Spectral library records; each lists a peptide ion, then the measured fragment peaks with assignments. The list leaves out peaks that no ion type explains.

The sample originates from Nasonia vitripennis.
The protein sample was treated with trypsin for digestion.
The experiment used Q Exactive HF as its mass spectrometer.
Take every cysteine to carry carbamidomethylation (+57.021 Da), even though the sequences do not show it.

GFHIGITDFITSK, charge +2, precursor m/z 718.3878
110.071 55 = imm. H / 120.081 79 = imm. F / 129.102 74 = y1-H2O / 130.086 13 = y1-NH3 / 147.113 31 = y1 / 234.146 15 = y2 / 324.145 32 = b3-H2O / 335.193 23 = y3 /
342.156 100 = b3 / 455.242 15 = b4 / 595.345 13 = y5 / 616.344 21 = y11++ / 811.422 14 = y7 / 841.420 17 = b8 / 981.523 59 = y9 / 1094.603 25 = y10
Probability correct: 0.90